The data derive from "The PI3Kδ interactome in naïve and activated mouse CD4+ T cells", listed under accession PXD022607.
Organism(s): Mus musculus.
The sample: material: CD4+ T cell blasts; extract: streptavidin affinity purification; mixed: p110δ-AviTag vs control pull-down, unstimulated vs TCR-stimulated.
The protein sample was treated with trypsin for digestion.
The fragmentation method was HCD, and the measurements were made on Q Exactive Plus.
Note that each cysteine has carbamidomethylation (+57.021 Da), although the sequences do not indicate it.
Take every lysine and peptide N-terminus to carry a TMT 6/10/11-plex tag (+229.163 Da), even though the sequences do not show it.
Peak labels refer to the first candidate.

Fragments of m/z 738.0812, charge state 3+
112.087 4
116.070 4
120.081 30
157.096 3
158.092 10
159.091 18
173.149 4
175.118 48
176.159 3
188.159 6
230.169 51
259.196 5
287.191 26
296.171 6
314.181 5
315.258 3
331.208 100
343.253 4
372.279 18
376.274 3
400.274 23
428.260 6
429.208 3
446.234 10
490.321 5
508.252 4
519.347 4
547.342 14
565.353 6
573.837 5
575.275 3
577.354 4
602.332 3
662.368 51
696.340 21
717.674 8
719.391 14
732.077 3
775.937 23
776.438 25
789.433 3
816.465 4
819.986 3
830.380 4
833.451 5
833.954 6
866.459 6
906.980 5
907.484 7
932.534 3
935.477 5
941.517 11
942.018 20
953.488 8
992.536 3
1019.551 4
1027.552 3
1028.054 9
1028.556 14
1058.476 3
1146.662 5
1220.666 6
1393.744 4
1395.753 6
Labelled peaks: immonium R-NH3 = 112.087 | immonium F = 120.081 | int. GV = 157.096 | y1-NH3 = 158.092 | y1 = 175.118 | whole tag = 230.169 | a1 = 259.196 | b1 = 287.191 | y3-NH3 = 314.181 | y3 = 331.208 | a2 = 372.279 | b2 = 400.274 | y4-NH3 = 429.208 | y4 = 446.234 | a3 = 519.347 | b3 = 547.342 | y8²⁺ = 573.837 | y5 = 575.275 | int. KED = 602.332 | b4 = 662.368 | b5 = 719.391 | precursor-H2O³⁺ = 732.077 | y12²⁺ = 775.937 | y12²⁺+i = 776.438 | y13²⁺ = 833.451 | y13²⁺+i = 833.954 | b6 = 866.459 | y14²⁺ = 906.980 | y14²⁺+i = 907.484 | y6 = 932.534 | b7-H2O = 935.477 | b13²⁺ = 941.517 | b13²⁺+i = 942.018 | b7 = 953.488 | y8 = 1146.662
Candidate: GIFN[+0.9840]GFSITLKEDGVR (prob. 99%)
Chemical formula: C95[13C]8H164N22[15N]2O29; Share of listed intensity explained: 76%; Organism: Mus musculus